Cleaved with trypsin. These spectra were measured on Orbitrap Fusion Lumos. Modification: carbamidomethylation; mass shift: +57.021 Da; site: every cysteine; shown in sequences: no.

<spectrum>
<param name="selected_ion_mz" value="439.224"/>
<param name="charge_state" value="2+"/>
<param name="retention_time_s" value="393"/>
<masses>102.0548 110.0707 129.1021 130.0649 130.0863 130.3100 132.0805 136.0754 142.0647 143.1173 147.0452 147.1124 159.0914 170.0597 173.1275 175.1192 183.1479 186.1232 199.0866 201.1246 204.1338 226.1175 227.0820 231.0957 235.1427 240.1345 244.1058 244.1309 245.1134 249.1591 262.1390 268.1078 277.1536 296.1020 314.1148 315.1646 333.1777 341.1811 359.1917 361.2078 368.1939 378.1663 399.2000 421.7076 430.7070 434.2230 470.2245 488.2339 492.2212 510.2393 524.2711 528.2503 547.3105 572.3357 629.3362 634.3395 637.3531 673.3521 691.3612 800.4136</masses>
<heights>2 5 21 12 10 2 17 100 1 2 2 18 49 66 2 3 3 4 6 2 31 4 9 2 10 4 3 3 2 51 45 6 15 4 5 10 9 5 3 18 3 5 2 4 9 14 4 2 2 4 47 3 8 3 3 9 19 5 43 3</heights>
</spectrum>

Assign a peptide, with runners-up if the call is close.
WGSLTEGK (secure)

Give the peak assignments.
Imm-E at 102.0548, y1-H2O at 129.1021, y1-NH3 at 130.0863, y1 at 147.1124, Imm-W at 159.0914, y2-H2O at 186.1232, y2 at 204.1338, b2 at 244.1058, y3-H2O at 315.1646, y3 at 333.1777, internal GSLT at 359.1917, prec-NH3++ at 430.7070, y4 at 434.2230, y5 at 547.3105, y6 at 634.3395, y7-H2O at 673.3521, y7 at 691.3612

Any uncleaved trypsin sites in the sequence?
No site was missed.

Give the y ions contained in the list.
y1, y2, y3, y4, y5, y6 and y7.

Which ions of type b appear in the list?
b2.